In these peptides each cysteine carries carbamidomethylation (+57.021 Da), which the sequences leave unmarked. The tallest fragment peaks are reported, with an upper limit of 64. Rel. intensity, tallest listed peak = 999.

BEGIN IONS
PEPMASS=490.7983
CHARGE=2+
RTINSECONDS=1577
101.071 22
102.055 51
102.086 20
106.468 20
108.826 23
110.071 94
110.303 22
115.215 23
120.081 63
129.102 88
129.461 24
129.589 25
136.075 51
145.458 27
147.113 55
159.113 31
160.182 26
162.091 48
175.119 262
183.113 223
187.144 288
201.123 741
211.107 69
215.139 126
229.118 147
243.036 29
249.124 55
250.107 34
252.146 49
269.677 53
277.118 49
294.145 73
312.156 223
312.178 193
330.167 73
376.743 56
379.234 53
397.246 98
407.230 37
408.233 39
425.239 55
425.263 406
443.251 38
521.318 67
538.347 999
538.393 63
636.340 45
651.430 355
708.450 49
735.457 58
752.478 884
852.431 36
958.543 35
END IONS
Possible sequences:
* EVTIILHR - 0.99
PTMs: none
Error: +0.6 ppm
Share of listed intensity explained: 78%
Bond coverage: 6 of 7
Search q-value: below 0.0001
Neutral mass: 979.582 Da
Peaks accounted for: 538.347: y4, 752.478: y6, 201.123: a2, 425.263: y3, 651.430: y5, 187.144: internal-TI-CO, 175.119: y1, 312.156: b3-H2O, 312.178: y2, 229.118: b2, 215.139: internal-TI, 110.071: imm(H), 330.167: b3, 211.107: b2-H2O, 521.318: y4-NH3, 735.457: y6-NH3, 376.743: y6++, 425.239: b4-H2O, 269.677: y4++, 102.055: a1, 408.233: y3-NH3, 443.251: b4

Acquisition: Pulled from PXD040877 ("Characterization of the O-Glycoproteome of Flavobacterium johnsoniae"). organism=Flavobacterium johnsoniae UW101. Recorded for this sample: strain: UW101; extract: SDS-PAGE gel bands, trypsin digest. Digest: trypsin. The experiment used Orbitrap Fusion Lumos as its mass spectrometer.